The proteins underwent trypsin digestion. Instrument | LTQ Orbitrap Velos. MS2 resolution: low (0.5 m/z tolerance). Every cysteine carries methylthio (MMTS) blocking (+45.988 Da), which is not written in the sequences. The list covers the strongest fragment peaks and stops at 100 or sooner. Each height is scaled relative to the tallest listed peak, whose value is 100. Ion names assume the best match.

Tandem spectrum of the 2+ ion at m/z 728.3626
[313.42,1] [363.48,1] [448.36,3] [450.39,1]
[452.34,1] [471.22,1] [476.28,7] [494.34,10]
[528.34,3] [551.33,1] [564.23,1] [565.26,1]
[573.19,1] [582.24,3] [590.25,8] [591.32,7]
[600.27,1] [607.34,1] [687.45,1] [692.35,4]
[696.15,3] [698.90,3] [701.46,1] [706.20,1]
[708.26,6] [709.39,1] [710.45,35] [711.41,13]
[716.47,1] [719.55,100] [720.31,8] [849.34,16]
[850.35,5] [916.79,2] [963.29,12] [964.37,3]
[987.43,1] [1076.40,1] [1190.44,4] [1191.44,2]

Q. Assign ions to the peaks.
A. y7+ (849.34); y8+ +N (963.29); y10+ +NI (1190.44); b4-NH3+ (476.28); b5-NH3+ (590.25); prec-H2O++ (719.55); y7+ isotope (850.35); y8+ isotope (964.37); y10+ isotope (1191.44)

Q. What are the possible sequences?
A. QHNINPSNVNYR
Estimated probability: 0.90